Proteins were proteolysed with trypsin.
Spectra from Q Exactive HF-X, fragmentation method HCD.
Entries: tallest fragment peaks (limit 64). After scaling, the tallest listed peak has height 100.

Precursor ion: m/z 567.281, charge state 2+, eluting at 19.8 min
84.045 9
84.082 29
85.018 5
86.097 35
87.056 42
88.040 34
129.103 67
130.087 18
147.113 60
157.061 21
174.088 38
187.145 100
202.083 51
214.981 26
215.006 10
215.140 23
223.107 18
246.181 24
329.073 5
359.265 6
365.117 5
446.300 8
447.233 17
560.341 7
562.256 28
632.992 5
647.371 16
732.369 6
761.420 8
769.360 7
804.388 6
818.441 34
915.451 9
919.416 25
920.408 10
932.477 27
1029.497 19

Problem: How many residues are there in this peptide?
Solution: Length: 11 residues.

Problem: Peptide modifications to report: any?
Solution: Nope.

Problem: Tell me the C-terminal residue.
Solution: Lysine (K).

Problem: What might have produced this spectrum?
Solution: NSNGNSNSIVK, 0.99

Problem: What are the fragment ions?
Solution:
m/z 129.103: y1-H2O
m/z 147.113: y1
m/z 202.083: b2
m/z 87.056: a1
m/z 174.088: a2
m/z 86.097: imm(L/I)
m/z 818.441: y8
m/z 84.082: imm(K-NH3)
m/z 932.477: y9
m/z 246.181: y2
m/z 130.087: y1-NH3
m/z 647.371: y6
m/z 915.451: y9-NH3
m/z 446.300: y4
m/z 761.420: y7
m/z 560.341: y5
m/z 359.265: y3

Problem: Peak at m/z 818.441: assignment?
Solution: Ion: y8. m/z: 818.441. Corresponds to the last 8 residues (GNSNSIVK), charge 1+.

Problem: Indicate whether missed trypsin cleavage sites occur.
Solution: No missed cleavages.